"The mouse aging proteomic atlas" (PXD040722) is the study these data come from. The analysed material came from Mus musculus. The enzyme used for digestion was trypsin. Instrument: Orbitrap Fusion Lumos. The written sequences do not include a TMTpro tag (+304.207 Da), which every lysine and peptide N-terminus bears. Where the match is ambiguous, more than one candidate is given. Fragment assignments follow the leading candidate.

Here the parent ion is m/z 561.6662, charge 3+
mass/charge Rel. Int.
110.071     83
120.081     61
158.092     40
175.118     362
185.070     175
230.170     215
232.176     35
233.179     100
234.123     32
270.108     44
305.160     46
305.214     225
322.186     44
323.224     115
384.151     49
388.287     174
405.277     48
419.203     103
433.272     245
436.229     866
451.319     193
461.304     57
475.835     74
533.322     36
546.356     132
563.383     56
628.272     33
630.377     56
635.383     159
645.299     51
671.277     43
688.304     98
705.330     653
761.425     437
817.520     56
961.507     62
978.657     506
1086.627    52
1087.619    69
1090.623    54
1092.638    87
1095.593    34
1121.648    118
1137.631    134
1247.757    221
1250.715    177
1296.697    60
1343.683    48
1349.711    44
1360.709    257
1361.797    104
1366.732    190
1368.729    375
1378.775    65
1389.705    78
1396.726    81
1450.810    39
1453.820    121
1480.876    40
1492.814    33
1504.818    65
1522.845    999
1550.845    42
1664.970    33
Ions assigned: imm F (120.081), y1-NH3+ (158.092), y1+ (175.118), int. PGD (270.108), y2-NH3+ (305.160), intact tag (305.214), y2+ (322.186), int. PGDN (384.151), a1+ (405.277), y3-NH3+ (419.203), b1+ (433.272), y3+ (436.229), b2+ (546.356), y6-NH3+ (688.304), y6+ (705.330), b3+ (978.657), y7+ (1137.631), b6+ (1247.757), y8+ (1250.715), b7+ (1361.797)
Top hit: QLKPGDNFR
Conf.: 99%
Monoisotopic mass: 1681.9761 Da
Precursor mass error: +0.4 ppm
Order not shown by the fragments: P4-D6